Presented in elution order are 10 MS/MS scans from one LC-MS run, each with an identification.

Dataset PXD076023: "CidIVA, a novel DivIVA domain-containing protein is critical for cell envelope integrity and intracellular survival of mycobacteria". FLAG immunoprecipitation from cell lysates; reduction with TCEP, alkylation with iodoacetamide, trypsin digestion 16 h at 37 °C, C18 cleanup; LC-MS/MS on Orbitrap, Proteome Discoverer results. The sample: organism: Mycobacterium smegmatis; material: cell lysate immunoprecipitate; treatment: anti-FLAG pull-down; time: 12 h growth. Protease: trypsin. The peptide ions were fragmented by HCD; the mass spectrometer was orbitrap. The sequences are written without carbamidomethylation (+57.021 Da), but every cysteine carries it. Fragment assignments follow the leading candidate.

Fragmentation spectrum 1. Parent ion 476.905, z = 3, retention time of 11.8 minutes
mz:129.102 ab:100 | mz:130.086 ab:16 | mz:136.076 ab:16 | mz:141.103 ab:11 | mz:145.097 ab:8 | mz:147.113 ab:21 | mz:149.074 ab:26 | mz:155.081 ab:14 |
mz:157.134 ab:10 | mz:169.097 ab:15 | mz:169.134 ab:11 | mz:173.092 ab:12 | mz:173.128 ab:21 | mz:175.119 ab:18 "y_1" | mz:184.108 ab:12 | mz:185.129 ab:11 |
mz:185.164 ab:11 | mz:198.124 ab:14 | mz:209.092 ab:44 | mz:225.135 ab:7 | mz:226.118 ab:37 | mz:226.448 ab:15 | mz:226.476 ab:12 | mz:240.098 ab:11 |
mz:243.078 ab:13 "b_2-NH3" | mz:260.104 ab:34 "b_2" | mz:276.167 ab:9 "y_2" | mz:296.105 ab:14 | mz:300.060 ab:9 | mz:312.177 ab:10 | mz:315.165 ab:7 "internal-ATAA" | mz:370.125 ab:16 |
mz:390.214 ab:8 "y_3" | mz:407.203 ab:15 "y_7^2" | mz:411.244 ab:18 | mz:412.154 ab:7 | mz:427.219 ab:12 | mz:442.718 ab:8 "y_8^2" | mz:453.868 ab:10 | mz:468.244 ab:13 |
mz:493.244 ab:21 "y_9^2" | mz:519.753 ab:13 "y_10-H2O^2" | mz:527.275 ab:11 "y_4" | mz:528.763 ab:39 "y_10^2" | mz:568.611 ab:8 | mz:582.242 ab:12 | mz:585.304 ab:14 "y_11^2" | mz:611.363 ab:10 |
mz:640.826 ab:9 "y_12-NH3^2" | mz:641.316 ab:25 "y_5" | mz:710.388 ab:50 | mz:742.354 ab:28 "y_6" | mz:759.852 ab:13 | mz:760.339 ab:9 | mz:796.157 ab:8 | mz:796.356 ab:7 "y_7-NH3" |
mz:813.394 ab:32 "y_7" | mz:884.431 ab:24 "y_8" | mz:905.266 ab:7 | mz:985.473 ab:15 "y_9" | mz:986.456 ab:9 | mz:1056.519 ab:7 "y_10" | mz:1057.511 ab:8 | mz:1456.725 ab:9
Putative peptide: MQIATAATNHNTR
Estimated confidence: 0.99
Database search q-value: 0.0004

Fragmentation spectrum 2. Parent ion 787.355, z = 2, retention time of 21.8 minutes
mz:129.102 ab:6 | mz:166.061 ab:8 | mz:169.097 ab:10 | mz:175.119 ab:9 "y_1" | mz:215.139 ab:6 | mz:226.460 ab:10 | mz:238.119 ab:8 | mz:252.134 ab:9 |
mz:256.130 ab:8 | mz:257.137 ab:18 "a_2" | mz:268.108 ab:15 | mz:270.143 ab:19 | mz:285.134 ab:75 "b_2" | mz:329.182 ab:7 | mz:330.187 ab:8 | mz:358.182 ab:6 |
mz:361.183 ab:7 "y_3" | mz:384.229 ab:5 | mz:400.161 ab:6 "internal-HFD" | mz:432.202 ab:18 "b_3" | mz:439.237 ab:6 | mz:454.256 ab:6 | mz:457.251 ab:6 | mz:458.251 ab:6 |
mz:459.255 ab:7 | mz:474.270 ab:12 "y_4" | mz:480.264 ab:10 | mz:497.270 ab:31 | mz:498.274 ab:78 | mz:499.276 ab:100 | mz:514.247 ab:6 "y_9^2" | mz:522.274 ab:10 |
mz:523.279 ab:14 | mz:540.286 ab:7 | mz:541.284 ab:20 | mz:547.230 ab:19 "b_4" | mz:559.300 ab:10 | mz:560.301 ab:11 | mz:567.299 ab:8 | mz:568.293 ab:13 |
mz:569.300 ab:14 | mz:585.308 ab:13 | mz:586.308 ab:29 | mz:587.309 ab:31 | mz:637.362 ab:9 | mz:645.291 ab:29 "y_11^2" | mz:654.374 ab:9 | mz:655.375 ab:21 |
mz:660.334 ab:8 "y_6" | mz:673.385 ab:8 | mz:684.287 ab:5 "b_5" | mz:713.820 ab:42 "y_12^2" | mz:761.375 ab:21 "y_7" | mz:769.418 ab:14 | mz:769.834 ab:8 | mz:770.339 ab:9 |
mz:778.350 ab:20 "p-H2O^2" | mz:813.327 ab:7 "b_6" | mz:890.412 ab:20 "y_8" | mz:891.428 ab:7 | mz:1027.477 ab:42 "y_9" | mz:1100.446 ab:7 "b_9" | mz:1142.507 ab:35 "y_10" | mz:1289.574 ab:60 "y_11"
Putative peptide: FHFDHETGEIGER
Estimated confidence: 0.99
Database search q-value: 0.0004

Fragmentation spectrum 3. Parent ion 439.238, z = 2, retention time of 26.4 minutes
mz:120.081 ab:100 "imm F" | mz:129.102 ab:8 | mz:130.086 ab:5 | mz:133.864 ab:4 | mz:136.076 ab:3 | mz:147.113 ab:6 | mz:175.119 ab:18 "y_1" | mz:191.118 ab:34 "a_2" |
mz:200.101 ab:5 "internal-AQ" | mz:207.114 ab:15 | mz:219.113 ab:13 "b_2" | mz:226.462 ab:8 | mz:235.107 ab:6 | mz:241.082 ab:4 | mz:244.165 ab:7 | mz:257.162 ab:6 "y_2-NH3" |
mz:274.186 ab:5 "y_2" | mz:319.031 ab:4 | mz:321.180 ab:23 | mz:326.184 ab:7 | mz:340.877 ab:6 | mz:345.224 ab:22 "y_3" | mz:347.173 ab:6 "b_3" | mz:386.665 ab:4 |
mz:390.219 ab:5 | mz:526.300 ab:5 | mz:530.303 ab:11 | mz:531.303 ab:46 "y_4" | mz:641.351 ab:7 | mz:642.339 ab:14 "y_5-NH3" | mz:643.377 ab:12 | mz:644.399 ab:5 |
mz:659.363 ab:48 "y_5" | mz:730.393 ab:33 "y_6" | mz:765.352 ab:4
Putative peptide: FAQWAVR
Estimated confidence: 0.99
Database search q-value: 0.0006

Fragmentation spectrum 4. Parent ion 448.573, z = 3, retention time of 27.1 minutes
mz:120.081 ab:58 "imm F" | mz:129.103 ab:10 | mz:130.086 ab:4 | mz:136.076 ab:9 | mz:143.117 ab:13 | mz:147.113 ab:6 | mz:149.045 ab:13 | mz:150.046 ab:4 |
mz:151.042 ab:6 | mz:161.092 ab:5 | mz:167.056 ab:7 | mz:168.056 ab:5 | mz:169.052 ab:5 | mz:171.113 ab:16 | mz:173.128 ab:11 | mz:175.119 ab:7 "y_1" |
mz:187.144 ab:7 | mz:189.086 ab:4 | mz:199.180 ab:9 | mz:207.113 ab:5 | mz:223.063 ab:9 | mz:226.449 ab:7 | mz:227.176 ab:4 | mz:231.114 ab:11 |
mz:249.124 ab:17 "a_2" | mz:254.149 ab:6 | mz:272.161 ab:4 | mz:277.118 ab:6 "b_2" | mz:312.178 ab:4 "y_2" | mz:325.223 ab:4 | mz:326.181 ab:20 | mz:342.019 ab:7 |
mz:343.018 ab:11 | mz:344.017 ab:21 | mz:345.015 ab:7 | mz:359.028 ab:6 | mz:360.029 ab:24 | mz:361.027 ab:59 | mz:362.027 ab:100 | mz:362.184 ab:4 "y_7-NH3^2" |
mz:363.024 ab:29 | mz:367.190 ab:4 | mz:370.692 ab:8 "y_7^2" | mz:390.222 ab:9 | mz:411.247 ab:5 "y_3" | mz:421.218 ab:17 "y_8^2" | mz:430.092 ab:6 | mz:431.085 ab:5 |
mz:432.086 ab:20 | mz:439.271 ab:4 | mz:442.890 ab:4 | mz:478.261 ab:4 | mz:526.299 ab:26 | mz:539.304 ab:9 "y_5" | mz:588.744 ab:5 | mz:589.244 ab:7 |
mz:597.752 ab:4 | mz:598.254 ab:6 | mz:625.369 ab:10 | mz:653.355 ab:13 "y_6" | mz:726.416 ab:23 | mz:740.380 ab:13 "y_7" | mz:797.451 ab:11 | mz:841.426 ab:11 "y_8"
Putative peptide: EFLLTSNGAVHR
Estimated confidence: 0.99
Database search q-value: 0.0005

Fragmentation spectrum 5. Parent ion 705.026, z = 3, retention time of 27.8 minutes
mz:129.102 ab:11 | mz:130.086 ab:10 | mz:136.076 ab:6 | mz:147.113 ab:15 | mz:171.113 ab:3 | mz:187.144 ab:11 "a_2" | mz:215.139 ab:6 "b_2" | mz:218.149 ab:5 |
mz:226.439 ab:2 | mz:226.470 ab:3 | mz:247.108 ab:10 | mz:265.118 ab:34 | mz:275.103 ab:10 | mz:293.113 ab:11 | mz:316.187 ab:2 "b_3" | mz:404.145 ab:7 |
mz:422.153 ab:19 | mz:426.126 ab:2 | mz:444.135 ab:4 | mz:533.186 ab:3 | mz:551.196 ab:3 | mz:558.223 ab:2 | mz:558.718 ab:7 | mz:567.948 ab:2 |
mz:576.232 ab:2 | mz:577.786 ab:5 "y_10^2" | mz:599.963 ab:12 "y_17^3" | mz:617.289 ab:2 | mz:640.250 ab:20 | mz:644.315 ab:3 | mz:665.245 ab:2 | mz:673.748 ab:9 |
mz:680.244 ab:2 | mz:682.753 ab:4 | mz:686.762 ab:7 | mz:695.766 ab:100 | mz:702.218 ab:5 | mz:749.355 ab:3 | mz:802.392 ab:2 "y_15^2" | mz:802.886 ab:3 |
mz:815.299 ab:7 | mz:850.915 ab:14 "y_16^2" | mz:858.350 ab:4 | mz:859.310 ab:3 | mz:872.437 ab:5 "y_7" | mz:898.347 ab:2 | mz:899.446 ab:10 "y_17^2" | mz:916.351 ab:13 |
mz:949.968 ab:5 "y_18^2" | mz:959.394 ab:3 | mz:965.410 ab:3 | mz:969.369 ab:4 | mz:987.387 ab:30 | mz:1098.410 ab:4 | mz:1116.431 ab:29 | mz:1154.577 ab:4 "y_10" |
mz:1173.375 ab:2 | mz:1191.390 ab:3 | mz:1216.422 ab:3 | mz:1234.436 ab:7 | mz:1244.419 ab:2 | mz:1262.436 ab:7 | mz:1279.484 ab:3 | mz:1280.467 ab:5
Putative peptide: TITPPSGAPHPGQPAWNTQR
Estimated confidence: 0.90
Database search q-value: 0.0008

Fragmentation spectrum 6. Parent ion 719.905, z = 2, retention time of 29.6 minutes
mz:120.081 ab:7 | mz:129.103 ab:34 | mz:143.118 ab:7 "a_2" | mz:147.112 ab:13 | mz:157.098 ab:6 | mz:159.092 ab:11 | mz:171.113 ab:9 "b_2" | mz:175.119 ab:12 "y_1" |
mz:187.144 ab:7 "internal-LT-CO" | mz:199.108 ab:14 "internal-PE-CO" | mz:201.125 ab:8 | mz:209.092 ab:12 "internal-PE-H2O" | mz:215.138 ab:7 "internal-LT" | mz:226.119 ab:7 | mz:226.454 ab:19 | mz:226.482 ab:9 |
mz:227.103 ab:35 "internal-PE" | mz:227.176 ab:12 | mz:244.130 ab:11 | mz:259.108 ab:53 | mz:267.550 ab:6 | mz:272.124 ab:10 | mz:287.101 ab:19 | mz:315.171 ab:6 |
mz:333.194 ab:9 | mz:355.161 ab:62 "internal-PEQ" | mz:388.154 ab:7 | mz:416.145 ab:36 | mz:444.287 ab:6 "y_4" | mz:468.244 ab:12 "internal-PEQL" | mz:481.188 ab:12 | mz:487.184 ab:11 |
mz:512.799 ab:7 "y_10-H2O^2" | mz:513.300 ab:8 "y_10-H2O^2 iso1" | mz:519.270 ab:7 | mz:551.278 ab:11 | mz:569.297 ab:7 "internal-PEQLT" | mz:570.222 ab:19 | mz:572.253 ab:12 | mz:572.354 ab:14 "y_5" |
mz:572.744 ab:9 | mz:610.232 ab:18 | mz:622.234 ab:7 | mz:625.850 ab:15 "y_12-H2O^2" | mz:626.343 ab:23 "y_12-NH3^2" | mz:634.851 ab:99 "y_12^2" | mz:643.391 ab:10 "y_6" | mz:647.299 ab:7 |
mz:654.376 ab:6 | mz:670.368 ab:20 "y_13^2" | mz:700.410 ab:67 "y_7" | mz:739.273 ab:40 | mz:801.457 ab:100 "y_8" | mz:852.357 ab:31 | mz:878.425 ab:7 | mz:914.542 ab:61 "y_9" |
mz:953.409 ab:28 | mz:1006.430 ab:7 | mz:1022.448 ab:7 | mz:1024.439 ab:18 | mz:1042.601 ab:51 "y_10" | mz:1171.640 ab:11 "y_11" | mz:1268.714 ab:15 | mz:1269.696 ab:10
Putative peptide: VAPEQLTGAQAVVR
Estimated confidence: 0.99
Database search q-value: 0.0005

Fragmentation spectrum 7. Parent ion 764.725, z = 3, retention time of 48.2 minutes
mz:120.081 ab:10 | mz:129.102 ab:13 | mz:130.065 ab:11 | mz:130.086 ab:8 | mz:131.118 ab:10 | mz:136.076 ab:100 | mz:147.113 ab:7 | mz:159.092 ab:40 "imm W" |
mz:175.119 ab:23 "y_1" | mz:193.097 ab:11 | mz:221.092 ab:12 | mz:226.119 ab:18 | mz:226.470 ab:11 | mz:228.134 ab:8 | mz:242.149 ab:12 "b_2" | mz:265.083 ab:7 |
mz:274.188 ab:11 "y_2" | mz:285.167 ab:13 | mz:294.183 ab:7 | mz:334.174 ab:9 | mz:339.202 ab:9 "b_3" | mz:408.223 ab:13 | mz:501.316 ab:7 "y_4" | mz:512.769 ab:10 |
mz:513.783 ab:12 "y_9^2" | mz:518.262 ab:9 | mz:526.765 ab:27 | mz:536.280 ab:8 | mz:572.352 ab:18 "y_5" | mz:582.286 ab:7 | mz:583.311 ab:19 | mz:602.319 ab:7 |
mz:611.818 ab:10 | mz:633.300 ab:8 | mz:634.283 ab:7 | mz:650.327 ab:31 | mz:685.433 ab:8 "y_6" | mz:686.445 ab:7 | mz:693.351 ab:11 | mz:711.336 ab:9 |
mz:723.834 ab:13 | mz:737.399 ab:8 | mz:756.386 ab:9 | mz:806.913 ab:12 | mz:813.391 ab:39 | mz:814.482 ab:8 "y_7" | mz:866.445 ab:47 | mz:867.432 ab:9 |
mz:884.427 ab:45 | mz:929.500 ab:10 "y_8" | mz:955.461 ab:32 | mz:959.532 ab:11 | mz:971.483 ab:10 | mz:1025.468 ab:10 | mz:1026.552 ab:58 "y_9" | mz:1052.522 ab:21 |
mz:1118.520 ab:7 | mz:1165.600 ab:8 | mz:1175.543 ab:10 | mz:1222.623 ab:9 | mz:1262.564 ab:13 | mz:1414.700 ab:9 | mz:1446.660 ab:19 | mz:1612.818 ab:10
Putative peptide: LQPQLGWEANEPDELAQVVR
Estimated confidence: 0.99
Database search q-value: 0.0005

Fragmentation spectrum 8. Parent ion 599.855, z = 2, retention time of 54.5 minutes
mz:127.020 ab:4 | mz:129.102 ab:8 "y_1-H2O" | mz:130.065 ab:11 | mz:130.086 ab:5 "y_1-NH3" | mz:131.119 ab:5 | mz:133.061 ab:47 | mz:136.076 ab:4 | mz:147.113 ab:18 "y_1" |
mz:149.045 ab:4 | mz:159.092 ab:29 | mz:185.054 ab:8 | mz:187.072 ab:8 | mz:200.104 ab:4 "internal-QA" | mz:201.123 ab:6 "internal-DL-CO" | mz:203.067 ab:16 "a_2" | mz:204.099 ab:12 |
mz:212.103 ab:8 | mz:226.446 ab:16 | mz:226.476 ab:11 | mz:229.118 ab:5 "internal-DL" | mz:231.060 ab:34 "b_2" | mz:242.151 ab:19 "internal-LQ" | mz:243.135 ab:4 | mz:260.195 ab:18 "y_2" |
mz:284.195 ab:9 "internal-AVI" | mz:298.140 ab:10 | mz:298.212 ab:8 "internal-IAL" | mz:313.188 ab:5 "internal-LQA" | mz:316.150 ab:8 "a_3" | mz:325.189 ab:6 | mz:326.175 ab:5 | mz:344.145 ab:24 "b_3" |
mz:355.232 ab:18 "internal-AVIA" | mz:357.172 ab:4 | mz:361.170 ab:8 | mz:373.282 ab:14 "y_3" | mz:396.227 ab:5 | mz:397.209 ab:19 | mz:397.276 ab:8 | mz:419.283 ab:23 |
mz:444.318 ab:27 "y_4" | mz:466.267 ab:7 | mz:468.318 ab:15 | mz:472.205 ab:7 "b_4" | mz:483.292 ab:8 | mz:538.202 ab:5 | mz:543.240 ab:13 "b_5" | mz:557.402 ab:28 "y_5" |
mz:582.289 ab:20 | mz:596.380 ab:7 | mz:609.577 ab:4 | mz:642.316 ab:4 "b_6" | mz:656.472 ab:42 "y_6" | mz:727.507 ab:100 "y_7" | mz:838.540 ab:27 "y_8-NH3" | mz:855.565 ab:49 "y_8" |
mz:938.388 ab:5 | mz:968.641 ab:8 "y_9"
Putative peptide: DDLQAVIALLK
Estimated confidence: 0.99
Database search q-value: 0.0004

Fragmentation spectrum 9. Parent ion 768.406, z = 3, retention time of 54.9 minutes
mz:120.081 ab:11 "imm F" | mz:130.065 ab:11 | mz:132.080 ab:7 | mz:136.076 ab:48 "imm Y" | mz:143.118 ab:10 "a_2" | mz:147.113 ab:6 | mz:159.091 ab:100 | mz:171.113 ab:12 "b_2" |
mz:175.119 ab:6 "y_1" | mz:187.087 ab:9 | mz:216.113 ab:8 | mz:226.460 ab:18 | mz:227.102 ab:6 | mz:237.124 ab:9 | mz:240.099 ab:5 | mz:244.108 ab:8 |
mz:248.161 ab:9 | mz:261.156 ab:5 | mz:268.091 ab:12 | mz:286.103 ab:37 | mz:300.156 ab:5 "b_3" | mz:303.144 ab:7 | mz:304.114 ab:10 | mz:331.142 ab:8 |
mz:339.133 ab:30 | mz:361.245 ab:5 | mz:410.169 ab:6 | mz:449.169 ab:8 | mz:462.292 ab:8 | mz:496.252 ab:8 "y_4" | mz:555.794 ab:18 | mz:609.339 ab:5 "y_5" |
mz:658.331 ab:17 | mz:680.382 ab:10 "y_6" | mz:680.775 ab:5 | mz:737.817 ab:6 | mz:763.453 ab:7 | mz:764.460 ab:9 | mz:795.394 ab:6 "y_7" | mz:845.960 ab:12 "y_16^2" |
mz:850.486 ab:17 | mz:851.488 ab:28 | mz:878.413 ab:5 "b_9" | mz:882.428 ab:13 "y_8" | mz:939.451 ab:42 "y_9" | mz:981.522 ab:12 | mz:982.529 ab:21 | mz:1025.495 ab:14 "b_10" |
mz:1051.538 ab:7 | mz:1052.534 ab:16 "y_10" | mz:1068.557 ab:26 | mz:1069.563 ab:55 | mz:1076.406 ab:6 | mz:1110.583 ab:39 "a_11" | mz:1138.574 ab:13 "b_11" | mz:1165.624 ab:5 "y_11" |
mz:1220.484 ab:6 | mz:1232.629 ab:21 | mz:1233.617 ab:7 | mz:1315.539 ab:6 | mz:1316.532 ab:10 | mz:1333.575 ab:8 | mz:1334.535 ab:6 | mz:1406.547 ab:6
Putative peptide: AVESPEPPAFLLLGSDALSAYR
Estimated confidence: 0.99
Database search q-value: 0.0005
Looks chimeric with: DSTYSMSSTLTLTK (2+, m/z 767.87): y_1 = 147.113 | y_2 = 248.161 | b_3 = 304.114 | y_3 = 361.245 | y_4 = 462.292 | y_7 = 763.453 | y_8 = 850.486 | y_9 = 981.522 | y_10 = 1068.557

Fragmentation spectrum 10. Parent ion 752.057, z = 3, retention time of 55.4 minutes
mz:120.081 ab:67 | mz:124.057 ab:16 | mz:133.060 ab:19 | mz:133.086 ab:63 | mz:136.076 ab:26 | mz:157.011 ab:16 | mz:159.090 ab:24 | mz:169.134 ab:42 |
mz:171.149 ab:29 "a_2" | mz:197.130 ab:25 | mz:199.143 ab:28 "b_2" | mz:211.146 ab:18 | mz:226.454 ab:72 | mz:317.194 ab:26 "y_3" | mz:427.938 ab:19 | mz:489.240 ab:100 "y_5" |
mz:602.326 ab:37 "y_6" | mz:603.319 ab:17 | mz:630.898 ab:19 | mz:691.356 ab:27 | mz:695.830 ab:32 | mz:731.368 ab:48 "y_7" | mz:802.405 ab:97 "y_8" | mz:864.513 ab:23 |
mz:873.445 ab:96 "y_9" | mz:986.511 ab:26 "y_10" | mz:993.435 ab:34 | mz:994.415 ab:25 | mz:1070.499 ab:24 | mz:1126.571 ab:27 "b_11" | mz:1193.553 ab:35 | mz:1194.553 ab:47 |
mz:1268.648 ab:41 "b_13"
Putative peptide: VVIGDILDDEGAALAAELGDAAR
Estimated confidence: 0.90
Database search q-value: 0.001